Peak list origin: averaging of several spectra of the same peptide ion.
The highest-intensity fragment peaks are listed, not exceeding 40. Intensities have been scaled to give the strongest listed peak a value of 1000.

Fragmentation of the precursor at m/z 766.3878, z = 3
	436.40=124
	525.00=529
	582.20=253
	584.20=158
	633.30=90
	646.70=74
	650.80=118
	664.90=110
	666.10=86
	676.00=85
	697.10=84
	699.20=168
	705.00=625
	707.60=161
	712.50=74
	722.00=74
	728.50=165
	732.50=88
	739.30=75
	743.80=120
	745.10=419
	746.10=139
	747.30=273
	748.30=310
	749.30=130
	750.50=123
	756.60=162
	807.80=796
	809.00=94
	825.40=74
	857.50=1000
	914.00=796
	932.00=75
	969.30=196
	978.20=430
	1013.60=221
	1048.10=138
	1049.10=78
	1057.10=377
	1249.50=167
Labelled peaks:
745.10: y6
525.00: y8²⁺ +M[+15.9949]R
650.80: y10²⁺ +HD
707.60: y11²⁺ +L
807.80: y13²⁺ +SN
857.50: y14²⁺ +V
914.00: y15²⁺ +L
978.20: y16²⁺ +Q
1013.60: y17²⁺ +A
676.00: y17³⁺
1057.10: y18²⁺ +S
705.00: y18³⁺
584.20: b6
1249.50: b12
825.40: b15²⁺ +M[+15.9949]RP
1048.10: y8 or y18-H2O²⁺
746.10: y6 13C
ID: LASAQLVSNLHDM[+15.9949]RPLDMNR, probability 0.60; alternatively LASAQLVSNLHDMRPLDM[+15.9949]NR, probability 0.35
Same sequence; the site is what is uncertain.
Organism: Schizosaccharomyces pombe

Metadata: Origin (species): Schizosaccharomyces pombe. The fragmentation method was CID. Fragment tolerance: 0.5 m/z.